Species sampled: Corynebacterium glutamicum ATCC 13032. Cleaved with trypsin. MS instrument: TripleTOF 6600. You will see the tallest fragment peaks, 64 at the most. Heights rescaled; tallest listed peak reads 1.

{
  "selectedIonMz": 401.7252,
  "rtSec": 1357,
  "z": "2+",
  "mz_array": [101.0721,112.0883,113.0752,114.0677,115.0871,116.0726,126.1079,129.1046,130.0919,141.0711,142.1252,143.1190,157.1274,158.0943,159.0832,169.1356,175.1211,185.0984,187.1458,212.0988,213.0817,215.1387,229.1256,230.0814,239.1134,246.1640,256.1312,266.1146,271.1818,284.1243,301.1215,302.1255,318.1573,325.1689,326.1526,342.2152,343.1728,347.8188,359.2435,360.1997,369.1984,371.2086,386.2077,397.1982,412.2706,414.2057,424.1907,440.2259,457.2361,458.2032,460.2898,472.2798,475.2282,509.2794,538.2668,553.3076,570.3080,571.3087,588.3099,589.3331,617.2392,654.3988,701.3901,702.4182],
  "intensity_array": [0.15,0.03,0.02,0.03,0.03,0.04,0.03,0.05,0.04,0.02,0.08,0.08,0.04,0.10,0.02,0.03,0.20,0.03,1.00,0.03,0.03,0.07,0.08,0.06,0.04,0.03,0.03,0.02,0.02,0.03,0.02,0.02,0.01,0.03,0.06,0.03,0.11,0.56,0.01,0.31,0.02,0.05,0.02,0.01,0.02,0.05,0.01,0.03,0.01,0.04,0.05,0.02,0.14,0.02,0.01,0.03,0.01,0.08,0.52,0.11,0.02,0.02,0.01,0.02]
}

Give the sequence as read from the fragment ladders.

For precursor m/z 401.7252 and charge 2+: neutral mass 801.436 Da.

y series, read from the C-terminus, starting from water plus a proton (19.018):
y1 175.1211: +156.1033 = R
y3 360.1997: +185.0786 = a gap (could be A + N, or G + Q, in either order)
y4 475.2282: +115.0285 = D
y5 588.3099: +113.0817 = L/I
y6 701.3901: +113.0802 = L/I
What is left from the last y ion to MH+: 101.05 = T

What the steps support is TLLD[gap 185.0786]R; they leave the rest open. Mass does not tell L from I, so L stands for either.

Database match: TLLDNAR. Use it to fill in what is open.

Gap 185.0786 -> NA (185.080)
Total: 801.434 Da calculated, 801.436 Da from the precursor.

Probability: 0.98
Annotation: 187.15 is a2; 588.31 is y5; 360.20 is y3; 175.12 is y1; 475.23 is y4; 343.17 is y3-NH3; 158.09 is y1-NH3; 229.13 is y2-NH3; 215.14 is b2; 458.20 is y4-NH3; 112.09 is R-NH3 immonium; 570.31 is y5-H2O; 701.39 is y6